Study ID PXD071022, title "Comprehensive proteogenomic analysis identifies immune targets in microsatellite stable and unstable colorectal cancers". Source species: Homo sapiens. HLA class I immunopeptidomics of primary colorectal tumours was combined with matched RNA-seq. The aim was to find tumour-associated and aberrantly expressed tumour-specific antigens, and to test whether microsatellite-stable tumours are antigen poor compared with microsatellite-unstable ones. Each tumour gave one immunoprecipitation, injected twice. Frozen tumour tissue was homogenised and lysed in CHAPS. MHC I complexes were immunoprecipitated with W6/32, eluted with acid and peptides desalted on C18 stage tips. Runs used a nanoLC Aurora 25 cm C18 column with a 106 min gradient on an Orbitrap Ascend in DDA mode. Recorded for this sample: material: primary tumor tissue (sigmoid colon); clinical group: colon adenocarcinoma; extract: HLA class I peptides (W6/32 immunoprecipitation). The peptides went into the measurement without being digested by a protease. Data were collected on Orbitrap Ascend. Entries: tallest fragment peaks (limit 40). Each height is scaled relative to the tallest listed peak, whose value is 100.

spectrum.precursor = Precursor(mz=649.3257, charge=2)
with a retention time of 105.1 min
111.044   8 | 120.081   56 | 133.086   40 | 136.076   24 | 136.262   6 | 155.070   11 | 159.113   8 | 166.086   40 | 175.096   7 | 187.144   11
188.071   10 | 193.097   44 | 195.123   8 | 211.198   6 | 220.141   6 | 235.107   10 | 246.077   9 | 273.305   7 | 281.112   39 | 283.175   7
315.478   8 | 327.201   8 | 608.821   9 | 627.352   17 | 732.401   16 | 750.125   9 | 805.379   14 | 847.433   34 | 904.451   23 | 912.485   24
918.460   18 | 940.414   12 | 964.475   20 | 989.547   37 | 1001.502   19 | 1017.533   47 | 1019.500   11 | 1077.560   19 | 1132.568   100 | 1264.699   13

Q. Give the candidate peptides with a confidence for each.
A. GYLERIDGLDF
Match confidence: 99%

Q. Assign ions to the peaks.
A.
120.081  imm F
136.076  imm Y
166.086  y1
193.097  a2
281.112  y2
732.401  b6
847.433  b7
904.451  b8
964.475  y8
989.547  a9
1017.533  b9
1077.560  y9
1132.568  b10

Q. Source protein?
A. Histone acetyltransferase KAT6A (KAT6A, Q92794), residues 382 to 392.